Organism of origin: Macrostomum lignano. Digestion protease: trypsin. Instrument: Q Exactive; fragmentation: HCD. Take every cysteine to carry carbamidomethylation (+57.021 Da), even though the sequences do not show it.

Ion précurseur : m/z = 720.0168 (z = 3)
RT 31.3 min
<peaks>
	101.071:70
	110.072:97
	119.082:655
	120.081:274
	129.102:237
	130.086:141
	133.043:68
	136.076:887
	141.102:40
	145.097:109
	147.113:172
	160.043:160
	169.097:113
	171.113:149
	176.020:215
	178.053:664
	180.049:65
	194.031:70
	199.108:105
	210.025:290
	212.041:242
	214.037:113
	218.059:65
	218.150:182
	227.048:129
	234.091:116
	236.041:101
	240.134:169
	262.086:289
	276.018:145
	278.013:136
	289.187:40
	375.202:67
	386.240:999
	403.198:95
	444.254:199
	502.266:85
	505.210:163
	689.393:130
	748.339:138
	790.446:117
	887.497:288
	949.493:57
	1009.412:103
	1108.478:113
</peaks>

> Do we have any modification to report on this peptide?
No modifications to list.

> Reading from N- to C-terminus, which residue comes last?
Lysine, written K.

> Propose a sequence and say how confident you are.
TCGGAYRNEVYPTGFVPAAK - 99%

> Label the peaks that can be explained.
386.240 y4+, 136.076 imm Y, 262.086 b2+, 887.497 y9+, 120.081 imm F, 129.102 y1-H2O+, 444.254 y9++, 218.150 y2+, 147.113 y1+, 240.134 internal PAA, 505.210 b9++, 171.113 internal PT-CO, 130.086 y1-NH3+, 689.393 y7+, 790.446 y8+, 234.091 a2+, 1108.478 b10+, 169.097 internal PA, 145.097 y3++, 199.108 internal PT, 1009.412 b9+, 403.198 internal PTGF, 502.266 internal PTGFV, 133.043 imm C(cam), 218.059 internal CG, 289.187 y3+, 141.102 internal PA-CO

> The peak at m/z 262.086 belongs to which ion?
m/z 262.086 corresponds to b2+, i.e. the first 2 residues (TC), charge 1+.

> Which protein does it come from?
WSC domain-containing protein (BOX15_Mlig001756g3, A0A267ESG6), residues 100 to 119.